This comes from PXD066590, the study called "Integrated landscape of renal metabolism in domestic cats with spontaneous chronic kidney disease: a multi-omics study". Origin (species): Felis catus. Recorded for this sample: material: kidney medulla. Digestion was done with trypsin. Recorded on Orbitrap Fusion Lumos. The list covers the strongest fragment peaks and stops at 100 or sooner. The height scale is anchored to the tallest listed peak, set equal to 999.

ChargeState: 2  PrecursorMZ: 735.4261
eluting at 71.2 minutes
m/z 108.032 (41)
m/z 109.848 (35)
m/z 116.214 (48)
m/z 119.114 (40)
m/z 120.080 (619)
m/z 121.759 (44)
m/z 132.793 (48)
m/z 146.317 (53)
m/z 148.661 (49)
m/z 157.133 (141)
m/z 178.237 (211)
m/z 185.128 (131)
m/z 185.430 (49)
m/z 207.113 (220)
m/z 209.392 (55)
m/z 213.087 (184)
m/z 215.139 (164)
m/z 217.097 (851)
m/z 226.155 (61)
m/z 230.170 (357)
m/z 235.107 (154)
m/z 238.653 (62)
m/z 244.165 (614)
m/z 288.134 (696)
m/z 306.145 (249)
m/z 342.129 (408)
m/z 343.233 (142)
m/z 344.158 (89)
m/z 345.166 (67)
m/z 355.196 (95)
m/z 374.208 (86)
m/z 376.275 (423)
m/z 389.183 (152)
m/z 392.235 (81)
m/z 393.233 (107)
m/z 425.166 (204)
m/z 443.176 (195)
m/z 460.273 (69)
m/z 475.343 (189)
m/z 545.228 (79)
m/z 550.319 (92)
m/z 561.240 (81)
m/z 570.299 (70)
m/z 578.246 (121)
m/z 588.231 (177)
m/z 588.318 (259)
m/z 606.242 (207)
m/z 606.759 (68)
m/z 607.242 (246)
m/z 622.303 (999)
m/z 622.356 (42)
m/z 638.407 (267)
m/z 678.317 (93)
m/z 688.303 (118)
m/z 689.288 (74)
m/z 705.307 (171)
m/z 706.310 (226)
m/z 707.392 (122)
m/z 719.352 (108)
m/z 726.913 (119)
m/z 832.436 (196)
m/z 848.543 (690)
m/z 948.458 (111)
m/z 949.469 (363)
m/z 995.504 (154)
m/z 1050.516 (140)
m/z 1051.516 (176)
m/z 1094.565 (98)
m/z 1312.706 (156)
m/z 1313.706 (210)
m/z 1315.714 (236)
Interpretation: (+229.16)-YNDPIYVK(+229.16)
Reliability: almost certain, 99%
PTMs: a TMT 6/10/11-plex tag on the N-terminus and a TMT 6/10/11-plex tag on K8
Chemical formula: C64[13C]8H110N12[15N]2O18
Precursor error: +3.0 ppm
Share of listed intensity explained: 28%
Backbone bonds with an ion: 6 of 7
Peak annotations: 622.303: b3; 848.543: y5; 376.275: y1; 230.170: whole tag; 638.407: y3; 832.436: b5; 475.343: y2; 995.504: b6; 726.913: p-NH3(2+); 719.352: b4; 393.233: b1; 1094.565: b7; 374.208: int(PIY)